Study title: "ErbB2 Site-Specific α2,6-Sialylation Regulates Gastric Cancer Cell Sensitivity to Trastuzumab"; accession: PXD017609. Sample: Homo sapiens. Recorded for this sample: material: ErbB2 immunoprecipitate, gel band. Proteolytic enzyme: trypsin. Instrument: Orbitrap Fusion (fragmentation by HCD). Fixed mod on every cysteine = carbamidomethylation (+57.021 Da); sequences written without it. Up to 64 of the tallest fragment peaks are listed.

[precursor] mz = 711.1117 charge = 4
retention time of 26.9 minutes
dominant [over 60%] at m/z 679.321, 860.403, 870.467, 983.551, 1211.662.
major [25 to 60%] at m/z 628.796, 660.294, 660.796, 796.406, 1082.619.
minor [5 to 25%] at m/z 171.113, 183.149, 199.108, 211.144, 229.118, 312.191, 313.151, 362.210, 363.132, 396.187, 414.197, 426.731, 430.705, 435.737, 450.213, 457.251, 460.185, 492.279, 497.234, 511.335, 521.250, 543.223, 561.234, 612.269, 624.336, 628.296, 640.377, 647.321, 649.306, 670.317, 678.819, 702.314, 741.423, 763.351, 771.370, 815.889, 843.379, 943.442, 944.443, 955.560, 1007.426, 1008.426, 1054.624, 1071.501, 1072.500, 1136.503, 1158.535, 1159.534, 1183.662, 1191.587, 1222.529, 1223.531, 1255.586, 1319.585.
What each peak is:
y3 +QM[Oxidation]R: 450.213
y4 +A: 521.250
y5 +Q: 649.306
y6 +N: 763.351
y7 +P: 860.403
y7(2+): 430.705
y11: 1222.529
y12 +P: 1319.585
y12(2+): 660.294
y15(2+) +PLT: 815.889
b4: 511.335
b5 +E: 640.377
b6 +T: 741.423
b7 +E: 870.467
b7(2+): 435.737
b8 +L: 983.551
b8(2+): 492.279
b9 +V: 1082.619
b10 +E: 1211.662
y4-64: 457.251
y7-64: 796.406
y7-17: 843.379
y8-64: 943.442
y10-64: 1071.501
y11-64: 1158.535
y12-64: 1255.586
y12-64(2+): 628.296
b6-18(2+): 362.210
b7-18(2+): 426.731
a8: 955.560
a9: 1054.624
a10: 1183.662
internal TP-28: 171.113
internal PL-28: 183.149
internal TP: 199.108
internal PL: 211.144
internal VE: 229.118
internal PLT: 312.191
internal PSGA: 313.151
internal SGAM[Oxidation]: 363.132
internal PSGAM[Oxidation]: 460.185
y12-64(2+) M+1: 628.796
y12(2+) M+1: 660.796
y8-64 M+1: 944.443
y10-64 M+1: 1072.500
Proposed sequence: RLLQETELVEPLTPSGAM[Oxidation]PNQAQM[Oxidation]R
How sure: 0.99
Modified residues: oxidation on M18 and oxidation on M24
Elemental formula: C119H201N35O41S2
Precursor error: +0.6 ppm
Bond coverage: 14 of 24
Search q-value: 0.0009
Protein: Receptor tyrosine-protein kinase erbB-2 (ERBB2, P04626)
Position in protein: 689-713
Species: Homo sapiens
Observed mass: 2840.418 Da